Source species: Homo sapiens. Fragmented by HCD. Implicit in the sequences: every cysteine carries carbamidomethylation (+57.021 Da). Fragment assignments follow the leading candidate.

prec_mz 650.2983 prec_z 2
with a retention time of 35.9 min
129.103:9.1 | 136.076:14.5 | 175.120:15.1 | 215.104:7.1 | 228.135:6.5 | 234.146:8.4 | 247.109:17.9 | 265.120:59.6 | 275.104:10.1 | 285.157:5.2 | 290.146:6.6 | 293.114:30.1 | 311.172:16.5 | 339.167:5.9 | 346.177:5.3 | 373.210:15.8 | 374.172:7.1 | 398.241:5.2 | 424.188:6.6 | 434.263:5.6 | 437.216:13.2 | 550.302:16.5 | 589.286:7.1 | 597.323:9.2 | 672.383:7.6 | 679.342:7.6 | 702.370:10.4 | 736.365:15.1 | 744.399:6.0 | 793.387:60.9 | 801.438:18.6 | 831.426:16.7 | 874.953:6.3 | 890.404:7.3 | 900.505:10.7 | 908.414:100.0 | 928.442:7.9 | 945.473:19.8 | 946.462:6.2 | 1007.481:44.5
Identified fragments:
175.12	y1
290.15	y2
437.22	y3
550.30	y4
679.34	y5
736.37	y6
793.39	y7
908.41	y8
1007.48	y9
293.11	b2
890.40	y8-H2O
275.10	b2-H2O
374.17	b3-H2O
265.12	a2
215.10	VD internal
136.08	immonium Y
Top hit: EYVDGGELFDR
Estimated confidence: very high
Molecular formula: C57H82N14O21
Monoisotopic mass: 1298.5779 Da
Residues the ladder does not order: E1-Y2
Further peaks fit a co-eluting peptide: QGAVNSFYTVSK [z=2] - y2 234.15, y4 434.26, y5 597.32, y6 744.40, y7 831.43, y8 945.47